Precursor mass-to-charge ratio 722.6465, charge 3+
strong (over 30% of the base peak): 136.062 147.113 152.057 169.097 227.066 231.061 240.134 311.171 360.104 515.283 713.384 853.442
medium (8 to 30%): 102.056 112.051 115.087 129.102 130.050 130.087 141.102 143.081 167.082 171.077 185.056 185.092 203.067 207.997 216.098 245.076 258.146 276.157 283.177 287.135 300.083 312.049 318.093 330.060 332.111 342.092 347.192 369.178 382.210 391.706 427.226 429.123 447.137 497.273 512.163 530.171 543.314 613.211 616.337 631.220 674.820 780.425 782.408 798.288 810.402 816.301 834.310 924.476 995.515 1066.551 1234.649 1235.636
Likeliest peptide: [+42.0106]-SDDSTTNAPAAAAAS[+79.9663]PTPAAEK - 0.99
Theoretical neutral mass: 2164.9162 Da; Mass error: +0.7 ppm; Share of listed intensity explained: 77%; From protein: PWWP domain-containing protein (crf4-3, Q7SH45); Protein positions: 2-23; Neutral mass: 2164.918 Da; Stretches of unproven order: T5-A8, P9-S15, P18-A19
Annotated peaks:
147.113,y1 +K
276.157,y2 +E
347.192,y3 +A
515.283,y5 +PA
258.146,y5^2
616.337,y6 +T
713.384,y7 +P
130.050,b1 +[+42.0106]-S
245.076,b2 +D
360.104,b3 +D
447.137,b4 +S
834.310,b8
129.102,y1-H2O
130.087,y1-NH3
497.273,y5-H2O
782.408,y8-H3PO4
391.706,y8-H3PO4^2
853.442,y9-H3PO4
427.226,y9-H3PO4^2
924.476,y10-H3PO4
995.515,y11-H3PO4
1066.551,y12-H3PO4
1234.649,y14-H3PO4
227.066,b2-H2O
342.092,b3-H2O
429.123,b4-H2O
530.171,b5-H2O
631.220,b6-H2O
816.301,b8-H2O
102.056,a1
332.111,a3
115.087,int AA-CO
141.102,int AP-CO
143.081,int AA
169.097,int AP
185.056,int DS-H2O
203.067,int DS
216.098,int TN
231.061,int DD
240.134,int APA
287.135,int TNA
300.083,int DDS-H2O
311.171,int APAA
318.093,int DDS
369.178,int PAAE
382.210,int PAAAA

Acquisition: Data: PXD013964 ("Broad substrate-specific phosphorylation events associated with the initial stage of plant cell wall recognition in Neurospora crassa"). This sample is of Neurospora crassa origin. The sample: strain: FGSC 2489; genotype: wild type; medium: Vogel's salts, pre-grown on 2% sucrose; treatment: glucomannodextrins; dose: 2 mM; time: 2 minute; extract: IMAC phosphopeptide enrichment. Digested with trypsin. Recorded on Q Exactive.